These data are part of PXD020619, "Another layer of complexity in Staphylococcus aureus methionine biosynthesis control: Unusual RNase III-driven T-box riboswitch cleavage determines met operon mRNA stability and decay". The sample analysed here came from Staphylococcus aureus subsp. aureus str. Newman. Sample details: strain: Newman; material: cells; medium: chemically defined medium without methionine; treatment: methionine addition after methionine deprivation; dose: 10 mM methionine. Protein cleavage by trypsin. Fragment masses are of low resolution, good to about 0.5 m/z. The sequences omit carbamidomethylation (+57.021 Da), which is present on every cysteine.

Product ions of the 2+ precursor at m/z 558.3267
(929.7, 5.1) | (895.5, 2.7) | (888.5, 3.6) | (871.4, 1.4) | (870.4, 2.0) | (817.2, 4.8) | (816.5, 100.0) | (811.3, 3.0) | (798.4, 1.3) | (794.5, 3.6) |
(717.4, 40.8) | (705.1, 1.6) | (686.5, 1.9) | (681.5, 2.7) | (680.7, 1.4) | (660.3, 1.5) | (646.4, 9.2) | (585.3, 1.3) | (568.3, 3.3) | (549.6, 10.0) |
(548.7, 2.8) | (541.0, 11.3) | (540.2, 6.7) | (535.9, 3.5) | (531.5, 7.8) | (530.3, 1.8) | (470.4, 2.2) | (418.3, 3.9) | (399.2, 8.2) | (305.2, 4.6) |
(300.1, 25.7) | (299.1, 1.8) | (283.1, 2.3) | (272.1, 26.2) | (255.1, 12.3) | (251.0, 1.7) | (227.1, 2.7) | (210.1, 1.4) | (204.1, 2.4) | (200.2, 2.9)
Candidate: WLVAIEEKK - highly likely, 95%
Modified residues: none
Formula: C53H86N12O14
Explained intensity: 68%
Backbone bonds with an ion: 4 of 8
Species: Staphylococcus aureus
Observed mass: 1114.639 Da
Order not fixed by the main ion series: I5-K9
Marked peaks: 272.1 is a2; 300.1 is b2; 399.2 is b3; 470.4 is b4; 549.6 is parent-H2O++; 646.4 is y5; 717.4 is y6; 816.5 is y7; 929.7 is y8